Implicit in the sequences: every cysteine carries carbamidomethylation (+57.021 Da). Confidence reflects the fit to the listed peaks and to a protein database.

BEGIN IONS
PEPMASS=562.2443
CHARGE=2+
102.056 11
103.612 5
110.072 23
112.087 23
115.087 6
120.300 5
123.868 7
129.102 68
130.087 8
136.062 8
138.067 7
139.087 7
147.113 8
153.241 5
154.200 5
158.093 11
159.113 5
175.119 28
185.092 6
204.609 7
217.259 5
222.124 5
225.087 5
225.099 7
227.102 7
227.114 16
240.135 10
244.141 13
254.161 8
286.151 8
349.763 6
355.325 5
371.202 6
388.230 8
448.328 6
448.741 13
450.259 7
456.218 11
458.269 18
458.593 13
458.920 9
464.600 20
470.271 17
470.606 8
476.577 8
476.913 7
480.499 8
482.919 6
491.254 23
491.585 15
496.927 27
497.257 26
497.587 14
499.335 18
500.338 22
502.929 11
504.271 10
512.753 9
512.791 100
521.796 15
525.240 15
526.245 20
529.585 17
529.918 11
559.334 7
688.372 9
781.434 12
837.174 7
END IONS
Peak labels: none
Top candidate: no peptide assigned
Measured neutral mass: 1122.474 Da

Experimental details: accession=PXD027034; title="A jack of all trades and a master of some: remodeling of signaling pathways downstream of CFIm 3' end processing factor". Taxonomy: Homo sapiens. Sample details: material: cultured cells (cell line). Run on Q Exactive HF.